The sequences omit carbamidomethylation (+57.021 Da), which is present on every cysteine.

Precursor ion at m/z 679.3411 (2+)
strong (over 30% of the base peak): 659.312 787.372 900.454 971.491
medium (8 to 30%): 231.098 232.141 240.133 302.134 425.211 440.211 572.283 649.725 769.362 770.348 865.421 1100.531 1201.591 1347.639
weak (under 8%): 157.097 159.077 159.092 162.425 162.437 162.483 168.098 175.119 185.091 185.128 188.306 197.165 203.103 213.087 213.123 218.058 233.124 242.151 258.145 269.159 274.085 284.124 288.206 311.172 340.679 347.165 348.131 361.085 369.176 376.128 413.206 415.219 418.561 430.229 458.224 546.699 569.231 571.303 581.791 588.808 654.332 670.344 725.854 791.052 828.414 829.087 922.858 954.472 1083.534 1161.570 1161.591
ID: GVTEAIQSFSYR
Estimated confidence: 0.99
Next best: -
Modifications: none
Precursor error: +0.2 ppm
Matched intensity: 78%
Bond coverage: 9 of 11
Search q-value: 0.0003
Precursor neutral mass: 1356.668 Da
Order taken from the database: G1-V2, S10-Y11
Annotated peaks:
787.372: y(6)
900.454: y(7)
971.491: y(8)
659.312: y(5)
1100.531: y(9)
1201.591: y(10)
231.098: internal TE
770.348: y(6)-NH3
425.211: y(3)
240.133: b(3)-H2O
302.134: internal TEA
769.362: b(8)-NH3
572.283: y(4)
440.211: b(5)-H2O
369.176: b(4)-H2O
175.119: y(1)
203.103: internal TE-CO
157.097: b(2)
258.145: b(3)
458.224: b(5)
430.229: a(5)
571.303: b(6)
213.087: internal TE-H2O
954.472: y(8)-NH3
670.344: parent-H2O²⁺
284.124: internal TEA-H2O
415.219: internal TEAI
242.151: internal IQ
185.128: internal AI

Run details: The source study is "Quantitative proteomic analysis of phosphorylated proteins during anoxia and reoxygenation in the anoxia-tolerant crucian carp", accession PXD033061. Sample organism: Carassius carassius. Experimental condition: material: brain; extract: phosphopeptides (TiO2 enrichment). The proteins underwent trypsin digestion. Data were collected on Q Exactive.